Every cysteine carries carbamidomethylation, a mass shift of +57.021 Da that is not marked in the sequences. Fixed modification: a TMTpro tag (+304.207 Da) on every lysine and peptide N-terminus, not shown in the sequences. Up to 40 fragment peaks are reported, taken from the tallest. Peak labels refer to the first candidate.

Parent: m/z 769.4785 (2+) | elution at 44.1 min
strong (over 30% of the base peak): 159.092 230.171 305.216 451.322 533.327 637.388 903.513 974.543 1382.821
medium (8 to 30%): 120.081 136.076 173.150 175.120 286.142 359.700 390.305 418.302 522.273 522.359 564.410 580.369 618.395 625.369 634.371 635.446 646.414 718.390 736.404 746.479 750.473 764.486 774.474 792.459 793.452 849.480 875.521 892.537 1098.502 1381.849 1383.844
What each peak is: y1 at 451.322, y2 at 564.410, y3 at 635.446, y4 at 764.486, y5 at 892.537, b1 at 418.302, b2 at 533.327, b3 at 646.414, b4 at 774.474, b5 at 903.513, b6 at 974.543, y4-H2O at 746.479, y5-NH3 at 875.521, a1 at 390.305, whole tag at 305.216
Match: LDIQEALK
Estimated confidence: near certain, 99%
Mods: only the fixed ones | Calculated monoisotopic mass: 1536.9372 Da | Precursor error: +3.4 ppm | Cleavages seen: 7 of 7 | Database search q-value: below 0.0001 | From protein: SWI/SNF-related matrix-associated actin-dependent regulator of chromatin subfamily D member 1 (Smarcd1, Q61466) | Protein positions: 166-173 | Residues the ladder does not order: none

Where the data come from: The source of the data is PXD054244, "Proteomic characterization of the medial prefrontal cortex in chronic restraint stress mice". Species of origin: Mus musculus. Conditions of this sample: material: medial prefrontal cortex. The protease used was trypsin. Instrument for these spectra: Orbitrap Fusion Lumos.